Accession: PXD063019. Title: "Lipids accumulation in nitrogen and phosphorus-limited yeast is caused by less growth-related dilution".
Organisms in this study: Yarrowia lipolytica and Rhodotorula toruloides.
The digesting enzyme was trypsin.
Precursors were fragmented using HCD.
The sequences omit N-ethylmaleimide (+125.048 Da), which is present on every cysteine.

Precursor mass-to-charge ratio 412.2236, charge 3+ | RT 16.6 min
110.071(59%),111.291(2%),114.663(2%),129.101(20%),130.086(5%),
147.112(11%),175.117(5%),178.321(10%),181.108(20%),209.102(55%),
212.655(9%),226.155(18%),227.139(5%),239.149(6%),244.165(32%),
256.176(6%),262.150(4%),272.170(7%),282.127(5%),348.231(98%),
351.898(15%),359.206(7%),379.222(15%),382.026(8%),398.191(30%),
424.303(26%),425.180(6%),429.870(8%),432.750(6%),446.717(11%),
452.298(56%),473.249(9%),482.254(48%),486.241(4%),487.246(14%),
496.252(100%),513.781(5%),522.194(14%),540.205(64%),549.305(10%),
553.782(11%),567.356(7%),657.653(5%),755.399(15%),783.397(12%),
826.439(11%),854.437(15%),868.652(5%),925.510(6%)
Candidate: HATDDVRPVPK - 99%
Formula: C53H87N17O17
Error: +1.9 ppm
Observed mass: 1233.649 Da
Identified fragments: 110.071: imm. H; 129.101: y1-H2O+; 130.086: y1-NH3+; 147.112: y1+; 181.108: a2+; 209.102: b2+; 226.155: y2-H2O+; 227.139: y2-NH3+; 244.165: y2+; 256.176: internal-VR; 348.231: y6++; 398.191: b7++; 425.180: b4+; 446.717: b8++; 452.298: internal-VRPV; 487.246: b9-H2O++; 496.252: b9++; 513.781: y9++; 522.194: b5-H2O+; 540.205: b5+; 549.305: y10++; 925.510: y8+